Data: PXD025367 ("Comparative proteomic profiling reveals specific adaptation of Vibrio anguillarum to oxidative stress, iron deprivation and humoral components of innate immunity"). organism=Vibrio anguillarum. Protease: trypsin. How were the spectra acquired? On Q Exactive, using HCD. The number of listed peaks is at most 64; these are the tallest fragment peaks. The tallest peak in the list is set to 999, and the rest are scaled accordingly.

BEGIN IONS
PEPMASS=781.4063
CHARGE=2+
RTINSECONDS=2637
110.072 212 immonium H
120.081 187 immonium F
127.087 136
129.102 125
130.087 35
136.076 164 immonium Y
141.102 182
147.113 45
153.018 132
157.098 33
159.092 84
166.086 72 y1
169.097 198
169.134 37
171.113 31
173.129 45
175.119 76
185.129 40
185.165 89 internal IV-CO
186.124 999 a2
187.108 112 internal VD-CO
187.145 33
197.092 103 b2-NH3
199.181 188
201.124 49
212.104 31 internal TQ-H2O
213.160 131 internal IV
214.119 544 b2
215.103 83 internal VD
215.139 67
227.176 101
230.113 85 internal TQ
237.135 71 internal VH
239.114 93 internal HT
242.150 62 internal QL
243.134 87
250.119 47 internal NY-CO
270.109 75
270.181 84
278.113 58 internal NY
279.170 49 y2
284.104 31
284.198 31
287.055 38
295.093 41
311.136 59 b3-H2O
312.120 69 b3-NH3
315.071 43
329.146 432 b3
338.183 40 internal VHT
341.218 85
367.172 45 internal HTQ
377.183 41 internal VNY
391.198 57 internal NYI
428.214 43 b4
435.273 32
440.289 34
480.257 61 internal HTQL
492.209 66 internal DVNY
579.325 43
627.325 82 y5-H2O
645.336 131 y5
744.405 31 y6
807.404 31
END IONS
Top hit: NVDVNYIVHTQLF [99%]
PTMs: none; Formula: C72H108N18O21; Theoretical neutral mass: 1560.7936 Da; Matched intensity: 66%; Backbone bonds with an ion: 7 of 12; Source protein: Ubiquinone biosynthesis O-methyltransferase (ubiG, A0AAW4BAS3); Position in protein: 223-235; Precursor neutral mass: 1560.798 Da